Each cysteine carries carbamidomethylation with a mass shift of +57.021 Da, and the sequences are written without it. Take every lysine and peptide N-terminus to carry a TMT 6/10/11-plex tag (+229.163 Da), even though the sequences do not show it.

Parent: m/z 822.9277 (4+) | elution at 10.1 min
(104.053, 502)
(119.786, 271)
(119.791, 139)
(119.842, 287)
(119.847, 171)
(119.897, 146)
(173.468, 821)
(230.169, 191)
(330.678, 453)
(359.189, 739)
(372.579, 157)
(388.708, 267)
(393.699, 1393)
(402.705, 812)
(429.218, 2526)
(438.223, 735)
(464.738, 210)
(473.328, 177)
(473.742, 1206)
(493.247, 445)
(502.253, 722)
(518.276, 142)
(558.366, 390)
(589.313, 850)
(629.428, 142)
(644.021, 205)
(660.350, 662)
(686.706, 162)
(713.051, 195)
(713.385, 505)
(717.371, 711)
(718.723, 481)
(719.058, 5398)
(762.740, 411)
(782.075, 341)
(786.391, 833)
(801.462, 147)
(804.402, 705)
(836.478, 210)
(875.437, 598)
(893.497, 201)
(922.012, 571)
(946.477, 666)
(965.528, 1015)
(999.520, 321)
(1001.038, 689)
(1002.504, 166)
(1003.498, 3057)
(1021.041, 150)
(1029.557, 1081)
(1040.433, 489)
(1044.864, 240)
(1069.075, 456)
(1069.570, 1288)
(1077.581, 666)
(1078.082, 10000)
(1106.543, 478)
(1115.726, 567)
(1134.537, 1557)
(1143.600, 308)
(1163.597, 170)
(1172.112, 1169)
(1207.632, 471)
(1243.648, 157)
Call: GGSSAAGSAAGMPGASGNAQNQDKERPK
Confidence in the match: very high, 99%
Lower-ranked matches: nothing close
PTMs: only the fixed ones
Precursor mass error: -2.1 ppm
Intensity explained: 71%
Bonds covered: 18 of 27
From protein: Sm domain-containing protein (CTHT_0011670, G0S0Y4)
Position in protein: 31-58
Protein's organism: Chaetomium thermophilum
Observed mass: 3287.682 Da
Order not shown by the fragments: G1-S4, A19-D23, K24-E25, P27-K28
Interpreted peaks:
473.328,y2
629.428,y3
1115.726,y5
558.366,y5^2
372.579,y5^3
836.478,y10^2
893.497,y11^2
922.012,y12^2
965.528,y13^2
644.021,y13^3
1001.038,y14^2
1029.557,y15^2
686.706,y15^3
1078.082,y16^2
719.058,y16^3
1143.600,y17^2
762.740,y17^3
1172.112,y18^2
1207.632,y19^2
518.276,b4
589.313,b5
660.350,b6
717.371,b7
804.402,b8
875.437,b9
946.477,b10
1003.498,b11
1134.537,b12
1021.041,y15-NH3^2
1069.075,y16-H2O^2
1069.570,y16-NH3^2
1163.597,y18-NH3^2
786.391,b8-H2O
1106.543,a12
104.053,imm. M
230.169,whole tag

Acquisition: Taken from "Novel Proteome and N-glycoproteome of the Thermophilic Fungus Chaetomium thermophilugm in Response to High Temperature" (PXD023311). Organism: Thermochaetoides thermophila. Experimental condition: strain: CGMCC 3.17990; material: mycelium; medium: CCM medium; time: 3 days growth; temperature: 30, 50 and 55 °C mixed in one TMT set; fraction: 6. Enzyme: trypsin. Spectra were acquired by HCD fragmentation; the instrument was Q Exactive Plus.